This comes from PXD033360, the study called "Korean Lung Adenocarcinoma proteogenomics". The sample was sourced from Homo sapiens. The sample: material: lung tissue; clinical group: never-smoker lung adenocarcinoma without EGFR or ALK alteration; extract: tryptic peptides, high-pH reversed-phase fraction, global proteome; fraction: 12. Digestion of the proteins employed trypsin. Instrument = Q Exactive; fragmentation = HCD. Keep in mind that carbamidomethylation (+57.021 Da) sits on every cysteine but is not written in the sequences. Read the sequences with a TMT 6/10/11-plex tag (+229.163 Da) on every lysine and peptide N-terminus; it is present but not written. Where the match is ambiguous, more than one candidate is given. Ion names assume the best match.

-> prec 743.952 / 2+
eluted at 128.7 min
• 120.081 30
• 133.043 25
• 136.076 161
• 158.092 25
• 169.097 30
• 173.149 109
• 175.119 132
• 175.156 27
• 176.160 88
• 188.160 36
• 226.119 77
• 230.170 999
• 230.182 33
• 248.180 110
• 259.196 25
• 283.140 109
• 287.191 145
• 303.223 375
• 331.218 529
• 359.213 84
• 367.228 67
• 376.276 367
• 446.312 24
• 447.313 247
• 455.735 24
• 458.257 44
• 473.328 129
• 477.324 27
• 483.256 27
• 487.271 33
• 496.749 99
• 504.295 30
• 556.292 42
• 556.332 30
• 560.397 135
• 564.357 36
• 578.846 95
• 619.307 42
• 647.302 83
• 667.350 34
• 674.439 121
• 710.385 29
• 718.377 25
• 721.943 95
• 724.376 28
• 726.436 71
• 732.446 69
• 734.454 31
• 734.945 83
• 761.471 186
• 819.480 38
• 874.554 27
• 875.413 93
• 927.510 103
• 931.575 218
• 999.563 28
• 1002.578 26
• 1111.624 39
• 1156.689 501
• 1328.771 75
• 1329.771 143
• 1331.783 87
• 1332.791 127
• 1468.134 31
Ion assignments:
  376.276 y1 +K
  447.313 y2 +A
  560.397 y3 +L
  674.439 y4 +N
  761.471 y5 +S
  874.554 y6 +L
  931.575 y7 +G
  1156.689 y9 +PQ
  578.846 y9++
  331.218 b1 +T
  556.332 b3 +PQ
  726.436 b5 +GL
  927.510 b7 +SN
  1111.624 b9 +LA
  303.223 a1
  734.945 p-H2O++
  226.119 int. PQ
  283.140 int. PQG
  483.256 int. PQGLS
  230.170 cleaved tag
Proposed peptide: TPQGLSNLAK
Conf.: 0.99
Modified residues: only the fixed ones | Formula: C60[13C]8H117N15[15N]2O19 | Intensity explained: 62% | Bond coverage: 8 of 9 | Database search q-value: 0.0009 | Protein match: EKC/KEOPS complex subunit TP53RK (TP53RK, Q96S44) | Protein's organism: Homo sapiens | Neutral mass: 1485.889 Da | Order not fixed by the main ion series: P2-Q3